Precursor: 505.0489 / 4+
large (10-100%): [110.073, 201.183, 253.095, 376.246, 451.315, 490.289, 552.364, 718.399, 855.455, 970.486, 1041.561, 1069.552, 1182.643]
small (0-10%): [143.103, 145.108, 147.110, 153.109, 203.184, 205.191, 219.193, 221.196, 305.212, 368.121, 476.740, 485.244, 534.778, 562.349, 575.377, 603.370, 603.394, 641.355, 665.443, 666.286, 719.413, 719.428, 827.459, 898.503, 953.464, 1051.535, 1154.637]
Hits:
#1 [iTRAQ8plex]-ANLDHDVIVALTK[iTRAQ8plex] [99%]
Error: -8.1 ppm; Bond coverage: 12 of 12; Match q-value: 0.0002; Observed mass: 2016.166 Da; Residues whose order the peaks leave open: none
Assignments: 110.073 imm(H); 305.212 tag ion; 368.121 internal-DHD; 376.246 b1+; 451.315 y1+; 476.740 b6-H2O++; 490.289 b2+; 552.364 y2+; 575.377 a3+; 603.370 b3+; 641.355 b9++; 665.443 y3+; 718.399 b4+; 827.459 a5+; 855.455 b5+; 953.464 b6-NH3+; 970.486 b6+; 1041.561 a7+; 1051.535 b7-H2O+; 1069.552 b7+; 1154.637 a8+; 1182.643 b8+

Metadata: The sample comes from Arachis hypogaea. Sample details: run type: fraction series; material: shell; extract: high-pH reversed-phase peptide fraction; itraq channels: mixed treatment conditions. Cleaved with trypsin. Acquired on TripleTOF 5600.